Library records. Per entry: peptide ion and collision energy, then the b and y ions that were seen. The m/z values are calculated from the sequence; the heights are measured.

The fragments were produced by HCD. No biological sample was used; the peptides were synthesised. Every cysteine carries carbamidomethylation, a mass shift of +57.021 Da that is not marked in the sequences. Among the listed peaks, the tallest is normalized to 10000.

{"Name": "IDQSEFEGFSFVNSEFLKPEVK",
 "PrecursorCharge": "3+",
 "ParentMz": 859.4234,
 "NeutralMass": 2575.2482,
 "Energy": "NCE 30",
 "peakList": [[147.113, 1550, "y1"], [229.118, 2998, "b2"], [246.181, 2454, "y2"], [357.177, 2827, "b3"], [444.209, 882, "b4"], [472.277, 10000, "y4"], [538.803, 446, "y9^2"], [573.251, 1017, "b5"], [595.824, 961, "y10^2"], [600.372, 2710, "y5"], [645.359, 709, "y11^2"], [713.456, 1157, "y6"], [718.893, 793, "y12^2"], [762.409, 2988, "y13^2"], [835.943, 1969, "y14^2"], [860.524, 2142, "y7"], [864.454, 7368, "y15^2"], [928.975, 3792, "y16^2"], [989.567, 944, "y8"], [1002.509, 6450, "y17^2"], [1067.031, 2252, "y18^2"], [1076.599, 1647, "y9"], [1101.523, 696, "b19^2"], [1110.547, 5742, "y19^2"], [1166.044, 919, "b20^2"], [1174.576, 1172, "y20^2"], [1190.642, 4160, "y10"], [1232.089, 1410, "y21^2"], [1289.710, 1906, "y11"], [1436.778, 1140, "y12"], [1523.810, 2305, "y13"]]}

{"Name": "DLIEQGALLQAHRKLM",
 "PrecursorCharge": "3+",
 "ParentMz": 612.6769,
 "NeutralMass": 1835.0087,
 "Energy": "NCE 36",
 "peakList": [[150.058, 2214, "y1"], [229.118, 10000, "b2"], [263.142, 230, "y2"], [342.202, 1859, "b3"], [378.221, 148, "y6^2"], [391.237, 657, "y3"], [442.250, 410, "y7^2"], [471.245, 596, "b4"], [498.792, 980, "y8^2"], [547.338, 1274, "y4"], [555.334, 1047, "y9^2"], [590.853, 744, "y10^2"], [619.364, 4033, "y11^2"], [683.393, 2659, "y12^2"], [684.397, 2488, "y5"], [723.397, 89, "b13^2"], [747.914, 5781, "y13^2"], [755.435, 1924, "y6"], [787.444, 104, "b14^2"], [804.456, 2639, "y14^2"], [883.493, 1853, "y7"], [953.530, 204, "b9"], [996.577, 1338, "y8"], [1109.661, 669, "y9"], [1180.698, 121, "y10"], [1237.720, 503, "y11"]]}

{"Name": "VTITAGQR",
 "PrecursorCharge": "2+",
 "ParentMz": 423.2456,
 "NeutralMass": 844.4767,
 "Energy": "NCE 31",
 "peakList": [[175.119, 2144, "y1"], [201.123, 3188, "b2"], [323.188, 214, "y6^2"], [360.199, 1620, "y3"], [431.236, 3057, "y4"], [532.284, 10000, "y5"], [645.368, 7485, "y6"], [746.416, 3538, "y7"]]}

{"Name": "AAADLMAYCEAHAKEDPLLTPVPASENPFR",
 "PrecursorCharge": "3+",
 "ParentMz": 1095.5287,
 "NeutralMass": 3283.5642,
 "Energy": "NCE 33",
 "peakList": [[143.081, 1344, "b2"], [175.119, 330, "y1"], [214.119, 732, "b3"], [329.146, 2932, "b4"], [419.240, 616, "y3"], [442.230, 1908, "b5"], [459.227, 1517, "y8^2"], [533.283, 922, "y4"], [557.288, 126, "y10^2"], [573.270, 1450, "b6"], [607.812, 172, "y11^2"], [644.307, 927, "b7"], [749.358, 600, "y6"], [807.371, 300, "b8"], [820.395, 432, "y7"], [874.374, 364, "b16^2"], [917.448, 6274, "y8"], [922.901, 122, "b17^2"], [955.505, 279, "y17^2"], [979.443, 172, "b18^2"], [991.023, 155, "y18^2"], [1016.516, 531, "y9"], [1035.985, 154, "b19^2"], [1059.553, 193, "y19^2"], [1086.509, 222, "b20^2"], [1095.071, 179, "y20^2"], [1113.569, 10000, "y10"], [1214.616, 3579, "y11"], [1239.608, 334, "y22^2"], [1304.540, 279, "b12"], [1321.139, 434, "y23^2"], [1327.700, 1571, "y12"], [1356.658, 742, "y24^2"], [1375.577, 254, "b13"], [1422.178, 477, "y25^2"], [1440.785, 237, "y13"], [1537.837, 1907, "y14"], [1652.864, 265, "y15"], [1747.741, 511, "b16"], [1781.907, 174, "y16"], [1910.002, 180, "y17"]]}

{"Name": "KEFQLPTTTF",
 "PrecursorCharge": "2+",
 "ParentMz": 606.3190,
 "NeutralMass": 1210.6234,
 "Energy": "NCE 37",
 "peakList": [[166.086, 9946, "y1"], [258.145, 1311, "b2"], [267.134, 7231, "y2"], [323.682, 107, "b5^2"], [368.182, 734, "y3"], [469.229, 151, "y4"], [533.272, 2195, "b4"], [566.282, 2708, "y5"], [646.356, 10000, "b5"], [679.366, 318, "y6"], [743.409, 502, "b6"], [844.456, 1344, "b7"], [945.504, 922, "b8"], [1046.552, 180, "b9"]]}